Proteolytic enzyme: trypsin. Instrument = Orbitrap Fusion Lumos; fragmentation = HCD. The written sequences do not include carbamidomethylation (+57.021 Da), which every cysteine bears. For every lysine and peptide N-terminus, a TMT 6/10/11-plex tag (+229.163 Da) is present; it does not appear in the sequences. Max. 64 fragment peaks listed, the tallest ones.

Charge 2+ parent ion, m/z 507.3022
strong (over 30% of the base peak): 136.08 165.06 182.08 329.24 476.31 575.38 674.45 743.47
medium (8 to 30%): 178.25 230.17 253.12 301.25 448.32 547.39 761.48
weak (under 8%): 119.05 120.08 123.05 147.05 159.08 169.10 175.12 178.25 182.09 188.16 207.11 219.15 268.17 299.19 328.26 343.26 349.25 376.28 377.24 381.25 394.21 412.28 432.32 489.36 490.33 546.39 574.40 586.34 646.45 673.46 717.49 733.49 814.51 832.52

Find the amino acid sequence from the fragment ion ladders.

Precursor record: m/z 507.3022 | charge 2+ | neutral mass 1012.590 Da.

b ladder as read from the N-terminus, with a proton (1.007) as the base:
b1 329.24: +328.23 = V with the terminal +229.16
b2 476.31: +147.07 = F
b3 575.38: +99.07 = V
b4 674.45: +99.07 = V
b5 761.48: +87.03 = S
b6 832.52: +71.04 = A
Last b ion to MH+ minus water: 163.07 = Y

The peptide comes out as VFVVSAY, calculated mass 1012.580 Da.

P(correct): 99%
Fragment annotation:
476.31 → b2
575.38 → b3
182.08 → y1
136.08 → immonium Y
329.24 → b1
743.47 → b5-H2O
674.45 → b4
230.17 → whole tag
547.39 → a3
761.48 → b5
301.25 → a1
253.12 → y2
448.32 → a2
120.08 → immonium F
159.08 → int(SA)
646.45 → a4
733.49 → a5
814.51 → b6-H2O
832.52 → b6